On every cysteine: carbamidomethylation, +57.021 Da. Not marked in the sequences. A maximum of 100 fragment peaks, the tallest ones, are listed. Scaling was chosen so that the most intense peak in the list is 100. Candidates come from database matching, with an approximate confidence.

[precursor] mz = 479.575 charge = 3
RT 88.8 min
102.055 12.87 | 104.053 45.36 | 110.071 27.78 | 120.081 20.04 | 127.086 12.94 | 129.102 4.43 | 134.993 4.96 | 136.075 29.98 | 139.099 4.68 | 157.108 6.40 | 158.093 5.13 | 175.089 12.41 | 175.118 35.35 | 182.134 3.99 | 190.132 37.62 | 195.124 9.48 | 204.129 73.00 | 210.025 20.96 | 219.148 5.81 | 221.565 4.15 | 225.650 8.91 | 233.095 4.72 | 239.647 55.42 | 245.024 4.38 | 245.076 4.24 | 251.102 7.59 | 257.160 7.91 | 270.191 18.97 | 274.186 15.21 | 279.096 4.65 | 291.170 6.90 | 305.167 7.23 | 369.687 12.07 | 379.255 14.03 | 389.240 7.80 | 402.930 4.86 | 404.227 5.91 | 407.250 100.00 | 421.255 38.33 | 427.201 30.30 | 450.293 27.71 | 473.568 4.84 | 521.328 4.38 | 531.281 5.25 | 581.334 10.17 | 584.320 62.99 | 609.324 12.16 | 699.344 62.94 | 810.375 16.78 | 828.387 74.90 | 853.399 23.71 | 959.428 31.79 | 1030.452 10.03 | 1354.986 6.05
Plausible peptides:
- RLHAMEDYFVR (near certain, 99%)
Elemental formula: C64H97N19O17S
Theoretical neutral mass: 1435.7031 Da
Matched intensity: 83%
Cleavages seen: 9 of 10
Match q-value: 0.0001
Peak labels: 102.06 -> imm E, 104.05 -> imm M, 110.07 -> imm H, 120.08 -> imm F, 127.09 -> b(2)-NH3(2+), 136.08 -> imm Y, 157.11 -> y(1)-H2O, 158.09 -> y(1)-NH3, 175.12 -> y(1), 195.12 -> b(3)-H2O(2+), 204.13 -> b(3)(2+), 239.65 -> b(4)(2+), 245.08 -> int(ED), 251.10 -> int(DY-CO), 257.16 -> y(2)-NH3, 270.19 -> b(2), 274.19 -> y(2), 279.10 -> int(DY), 305.17 -> b(5)(2+), 369.69 -> b(6)(2+), 379.26 -> a(3), 389.24 -> b(3)-H2O, 404.23 -> y(3)-NH3, 407.25 -> b(3), 421.26 -> y(3), 427.20 -> b(7)(2+), 473.57 -> prec-H2O(3+), 581.33 -> a(5), 584.32 -> y(4), 609.32 -> b(5), 699.34 -> y(5), 810.38 -> y(6)-H2O, 828.39 -> y(6), 853.40 -> b(7), 959.43 -> y(7)

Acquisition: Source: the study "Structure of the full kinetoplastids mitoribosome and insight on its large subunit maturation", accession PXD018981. Organisms in this study: Leishmania tarentolae and Trypanosoma cruzi cruzi. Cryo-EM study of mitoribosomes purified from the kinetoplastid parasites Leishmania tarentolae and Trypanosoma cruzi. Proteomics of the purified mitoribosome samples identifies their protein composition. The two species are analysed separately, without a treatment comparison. The sample was digested using trypsin. For these measurements the instrument was Q Exactive.